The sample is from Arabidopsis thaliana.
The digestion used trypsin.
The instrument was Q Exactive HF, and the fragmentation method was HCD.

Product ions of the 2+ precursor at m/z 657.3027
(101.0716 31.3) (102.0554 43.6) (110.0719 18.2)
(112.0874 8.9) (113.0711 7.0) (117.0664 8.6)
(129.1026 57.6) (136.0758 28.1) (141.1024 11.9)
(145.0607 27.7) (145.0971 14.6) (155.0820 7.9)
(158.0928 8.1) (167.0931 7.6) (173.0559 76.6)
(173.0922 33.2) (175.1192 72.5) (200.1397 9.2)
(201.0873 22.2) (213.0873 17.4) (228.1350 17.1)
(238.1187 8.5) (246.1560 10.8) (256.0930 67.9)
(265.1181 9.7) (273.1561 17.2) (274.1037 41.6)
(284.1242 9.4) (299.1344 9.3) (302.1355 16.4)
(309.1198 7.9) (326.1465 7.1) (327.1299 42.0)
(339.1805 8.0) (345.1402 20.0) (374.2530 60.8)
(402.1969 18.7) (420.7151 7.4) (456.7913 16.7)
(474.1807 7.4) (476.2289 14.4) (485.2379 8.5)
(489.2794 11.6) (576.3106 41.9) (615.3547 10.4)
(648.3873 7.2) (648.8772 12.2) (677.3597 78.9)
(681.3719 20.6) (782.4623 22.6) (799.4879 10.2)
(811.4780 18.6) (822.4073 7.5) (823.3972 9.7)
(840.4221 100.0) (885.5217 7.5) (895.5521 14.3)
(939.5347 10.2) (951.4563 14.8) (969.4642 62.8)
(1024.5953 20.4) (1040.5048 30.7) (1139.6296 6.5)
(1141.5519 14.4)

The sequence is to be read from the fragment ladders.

The 2+ precursor ion, m/z 657.3027, has neutral mass 1312.591 Da.

y series, C-terminal end first, starting from the mass of water plus a proton (19.018):
y1 175.1192: +156.1014 = R
y2 246.1560: +71.0368 = A
y3 374.2530: +128.0970 = K
y4 489.2794: +115.0264 = D
y5 576.3106: +87.0312 = S
y6 677.3597: +101.0491 = T
y7 840.4221: +163.0624 = Y
y8 969.4642: +129.0421 = E
y9 1040.5048: +71.0406 = A
y10 1141.5519: +101.0471 = T
Mass difference, last y ion to MH+: 172.05 = maybe D + G; order not shown

b fragments, read from the N-terminus, starting with one proton (1.007):
b ion 173.0559: +172.0486 = maybe D + G; order not shown
b ion 274.1037: +101.0478 = T
b ion 345.1402: +71.0365 = A
b ion 474.1807: +129.0405 = E

So far the sequence reads (172.0486 Da)TAEYTSDKAR, with masses in place of the unread parts.

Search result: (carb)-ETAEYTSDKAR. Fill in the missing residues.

- (carb)-E: calculated 172.048, observed 172.0486
The peptide's calculated mass is 1312.590 Da.

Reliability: 90%
Fragment matches: 102.0554 = Imm-E; 112.0874 = Imm-R-NH3; 136.0758 = Imm-Y; 145.0607 = a1; 145.0971 = int(TA-CO); 155.0820 = int(TA-H2O); 158.0928 = y1-NH3; 173.0559 = b1; 173.0922 = int(TA); 175.1192 = y1; 200.1397 = int(KA); 201.0873 = int(AE); 246.1560 = y2; 256.0930 = b2-H2O; 265.1181 = int(YT); 274.1037 = b2; 284.1242 = int(TAE-H2O); 302.1355 = int(TAE); 327.1299 = b3-H2O; 339.1805 = y6 2+; 345.1402 = b3; 374.2530 = y3; 402.1969 = int(SDKA); 420.7151 = y7 2+; 474.1807 = b4; 476.2289 = y8-H2O 2+; 485.2379 = y8 2+; 489.2794 = y4; 576.3106 = y5; 677.3597 = y6; 822.4073 = y7-H2O; 823.3972 = y7-NH3; 840.4221 = y7; 951.4563 = y8-H2O; 969.4642 = y8; 1040.5048 = y9; 1141.5519 = y10